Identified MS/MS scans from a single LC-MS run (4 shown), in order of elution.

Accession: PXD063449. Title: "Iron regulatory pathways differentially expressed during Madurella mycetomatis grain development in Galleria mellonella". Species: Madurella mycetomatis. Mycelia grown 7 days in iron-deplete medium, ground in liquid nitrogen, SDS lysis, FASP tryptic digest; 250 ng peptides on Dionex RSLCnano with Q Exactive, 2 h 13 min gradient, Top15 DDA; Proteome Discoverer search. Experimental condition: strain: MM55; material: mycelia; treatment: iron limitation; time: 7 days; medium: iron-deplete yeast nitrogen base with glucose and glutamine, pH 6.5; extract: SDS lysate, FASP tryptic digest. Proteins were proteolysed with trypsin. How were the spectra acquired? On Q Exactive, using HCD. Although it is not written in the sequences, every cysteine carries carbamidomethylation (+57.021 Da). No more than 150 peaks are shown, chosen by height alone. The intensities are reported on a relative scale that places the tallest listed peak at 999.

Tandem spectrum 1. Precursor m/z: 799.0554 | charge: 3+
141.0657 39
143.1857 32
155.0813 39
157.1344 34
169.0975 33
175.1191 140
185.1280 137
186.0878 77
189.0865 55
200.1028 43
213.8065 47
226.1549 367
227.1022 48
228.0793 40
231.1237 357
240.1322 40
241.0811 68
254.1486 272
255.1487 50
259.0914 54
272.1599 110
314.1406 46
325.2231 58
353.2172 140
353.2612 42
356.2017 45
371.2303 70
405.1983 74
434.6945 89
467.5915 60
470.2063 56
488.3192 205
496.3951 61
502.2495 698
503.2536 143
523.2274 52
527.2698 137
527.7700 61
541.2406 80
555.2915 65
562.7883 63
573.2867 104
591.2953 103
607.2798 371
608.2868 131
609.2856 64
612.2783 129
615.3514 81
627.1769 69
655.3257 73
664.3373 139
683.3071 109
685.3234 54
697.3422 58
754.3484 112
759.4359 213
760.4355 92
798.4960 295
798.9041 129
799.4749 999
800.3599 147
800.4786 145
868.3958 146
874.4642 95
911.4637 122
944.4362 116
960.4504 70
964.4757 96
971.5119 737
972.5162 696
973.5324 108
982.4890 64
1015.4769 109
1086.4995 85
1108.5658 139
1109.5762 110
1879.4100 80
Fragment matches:
- 157.1344: a2
- 185.1280: b2
- 186.0878: internal GGA
- 200.1028: internal GAA
- 254.1486: b3-H2O
- 259.0914: y2-H2O
- 272.1599: b3
- 353.2172: b4-H2O
- 371.2303: b4
- 405.1983: y3
- 502.2495: y4
- 503.2536: y4 isotope
- 573.2867: y5
- 911.4637: b12
- 944.4362: y10
- 964.4757: b13-H2O
- 982.4890: b13
- 1015.4769: y11
- 1086.4995: y12
Possible peptides:
1. LASVPSGGGGGAAAAGGAAAGGGAEAPKEE [90%]
Formula: C98H159N31O39 | Calculated mass: 2394.1411 Da | Matched intensity: 24% | Measured neutral mass: 2394.144 Da

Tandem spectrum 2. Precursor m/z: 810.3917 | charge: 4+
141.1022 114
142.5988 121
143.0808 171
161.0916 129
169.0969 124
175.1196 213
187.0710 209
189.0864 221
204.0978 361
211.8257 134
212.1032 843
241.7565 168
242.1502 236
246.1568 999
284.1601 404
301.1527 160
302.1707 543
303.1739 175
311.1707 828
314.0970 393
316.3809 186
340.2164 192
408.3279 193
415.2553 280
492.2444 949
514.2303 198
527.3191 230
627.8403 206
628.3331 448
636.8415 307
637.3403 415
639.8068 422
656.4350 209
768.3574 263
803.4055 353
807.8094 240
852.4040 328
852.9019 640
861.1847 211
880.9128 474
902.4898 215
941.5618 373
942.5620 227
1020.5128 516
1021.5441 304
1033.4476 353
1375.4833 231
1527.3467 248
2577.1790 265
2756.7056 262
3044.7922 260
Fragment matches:
- 143.0808: b2
- 175.1196: y1
- 242.1502: internal AAV
- 246.1568: y2
- 311.1707: internal PAAA
- 639.8068: y11++
- 768.3574: y14++
- 852.4040: y16++
- 852.9019: y16++ isotope
- 880.9128: y17++
- 1020.5128: b11
Possible peptides:
1. AALLHGEGEAAVEEVGPAAADSEIGPDRYDAR picked at isotope +2 [90%]
Formula: C137H214N40O51 | Calculated mass: 3235.5382 Da | Matched intensity: 31% | Measured neutral mass: 3237.538 Da (M+2 peak)

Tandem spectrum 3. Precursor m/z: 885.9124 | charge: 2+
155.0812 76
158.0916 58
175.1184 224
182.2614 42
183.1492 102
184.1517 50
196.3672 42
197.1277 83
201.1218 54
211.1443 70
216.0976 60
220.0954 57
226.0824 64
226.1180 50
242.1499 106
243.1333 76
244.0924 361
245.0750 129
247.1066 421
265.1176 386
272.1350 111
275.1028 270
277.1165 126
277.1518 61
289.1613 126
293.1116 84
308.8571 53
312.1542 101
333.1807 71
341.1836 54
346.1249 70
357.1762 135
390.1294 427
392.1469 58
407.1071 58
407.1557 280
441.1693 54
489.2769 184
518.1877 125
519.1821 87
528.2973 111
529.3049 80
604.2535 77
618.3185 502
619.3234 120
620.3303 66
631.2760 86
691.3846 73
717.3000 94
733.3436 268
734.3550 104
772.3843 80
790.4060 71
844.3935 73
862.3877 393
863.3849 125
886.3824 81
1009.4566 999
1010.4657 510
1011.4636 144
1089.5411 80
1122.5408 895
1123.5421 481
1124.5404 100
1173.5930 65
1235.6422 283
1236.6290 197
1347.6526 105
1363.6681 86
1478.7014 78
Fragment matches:
- 158.0916: y1-NH3
- 175.1184: y1
- 201.1218: internal TV
- 216.0976: internal DQ-CO
- 242.1499: internal QL
- 244.0924: internal DQ
- 245.0750: internal ED
- 265.1176: a2
- 272.1350: y2-NH3
- 275.1028: b2-H2O
- 277.1165: internal FE
- 289.1613: y2
- 293.1116: b2
- 346.1249: internal DET
- 357.1762: internal DQL
- 390.1294: b3-H2O
- 392.1469: internal FED
- 407.1557: internal YDQ
- 489.2769: y4
- 518.1877: b4-H2O
- 618.3185: y5
- 619.3234: y5 isotope
- 620.3303: y5 2nd isotope
- 631.2760: b5-H2O
- 733.3436: y6
- 862.3877: y7
- 863.3849: y7 isotope
- 1009.4566: y8
- 1010.4657: y8 isotope
- 1011.4636: y8 2nd isotope
- 1122.5408: y9
- 1123.5421: y9 isotope
- 1124.5404: y9 2nd isotope
- 1478.7014: y12
Possible peptides:
1. EYDQLLFEDETVNR [99%]
Formula: C77H115N19O29 | Calculated mass: 1769.8108 Da | Matched intensity: 71% | Measured neutral mass: 1769.810 Da

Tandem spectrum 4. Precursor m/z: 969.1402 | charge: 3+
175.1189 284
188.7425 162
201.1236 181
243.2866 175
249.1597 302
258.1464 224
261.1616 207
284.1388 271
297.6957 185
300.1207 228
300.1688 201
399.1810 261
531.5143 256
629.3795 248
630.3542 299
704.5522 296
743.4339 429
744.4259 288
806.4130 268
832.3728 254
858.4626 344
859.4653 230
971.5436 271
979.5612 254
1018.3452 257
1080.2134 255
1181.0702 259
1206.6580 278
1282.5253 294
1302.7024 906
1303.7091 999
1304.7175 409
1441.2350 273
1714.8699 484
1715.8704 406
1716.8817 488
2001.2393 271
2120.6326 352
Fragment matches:
- 175.1189: y1
- 399.1810: b4
- 630.3542: y6
- 743.4339: y7
- 858.4626: y8
- 859.4653: y8 isotope
- 971.5436: y9
- 1302.7024: y12
- 1303.7091: y12 isotope
- 1304.7175: y12 2nd isotope
- 1714.8699: y15
- 1715.8704: y15 isotope
- 1716.8817: y15 2nd isotope
Possible peptides:
1. VPSDMQSEDAKPWEPAYIDIGEIVGR picked at isotope +3 [90%]
Formula: C128H196N32O43S | Calculated mass: 2901.3855 Da | Matched intensity: 48% | Measured neutral mass: 2904.399 Da (M+3 peak)